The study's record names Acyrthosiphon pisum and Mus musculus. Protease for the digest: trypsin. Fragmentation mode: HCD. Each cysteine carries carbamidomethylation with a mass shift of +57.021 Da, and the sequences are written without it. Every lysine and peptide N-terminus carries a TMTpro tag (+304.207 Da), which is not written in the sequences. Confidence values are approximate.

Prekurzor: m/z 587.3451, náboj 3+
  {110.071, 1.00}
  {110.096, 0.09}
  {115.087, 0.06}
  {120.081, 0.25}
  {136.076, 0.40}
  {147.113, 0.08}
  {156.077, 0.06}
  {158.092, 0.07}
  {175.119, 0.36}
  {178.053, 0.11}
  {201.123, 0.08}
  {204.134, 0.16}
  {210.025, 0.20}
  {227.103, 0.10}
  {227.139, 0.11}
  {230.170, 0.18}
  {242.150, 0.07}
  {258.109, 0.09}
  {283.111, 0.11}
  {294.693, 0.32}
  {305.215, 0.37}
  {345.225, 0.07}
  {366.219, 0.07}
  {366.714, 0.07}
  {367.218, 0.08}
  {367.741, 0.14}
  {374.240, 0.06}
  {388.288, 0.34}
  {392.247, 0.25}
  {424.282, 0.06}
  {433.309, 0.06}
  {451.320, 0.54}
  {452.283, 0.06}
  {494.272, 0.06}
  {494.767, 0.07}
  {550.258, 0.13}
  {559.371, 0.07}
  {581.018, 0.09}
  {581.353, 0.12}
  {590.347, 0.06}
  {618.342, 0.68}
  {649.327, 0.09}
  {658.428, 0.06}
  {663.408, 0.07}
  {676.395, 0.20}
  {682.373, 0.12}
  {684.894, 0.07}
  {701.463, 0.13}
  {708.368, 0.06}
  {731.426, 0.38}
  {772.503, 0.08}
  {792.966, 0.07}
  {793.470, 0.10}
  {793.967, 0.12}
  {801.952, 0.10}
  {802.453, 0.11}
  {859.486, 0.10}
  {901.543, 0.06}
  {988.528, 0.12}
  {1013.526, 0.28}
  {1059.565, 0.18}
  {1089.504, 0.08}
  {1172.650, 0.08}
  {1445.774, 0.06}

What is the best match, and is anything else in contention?
SPEIQEALHK 99%

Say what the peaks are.
110.071 immonium H, 227.103 PE internal, 242.150 IQ internal, 258.109 QE internal, 294.693 y(2)++, 305.215 cleaved tag, 392.247 b(1), 433.309 y(1)-H2O, 451.320 y(1), 590.347 a(3), 618.342 b(3), 684.894 y(9)++, 701.463 y(3), 731.426 b(4), 772.503 y(4), 859.486 b(5), 901.543 y(5), 988.528 b(6), 1059.565 b(7), 1172.650 b(8)

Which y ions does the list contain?
y1, y2, y3, y4, y5 and y9.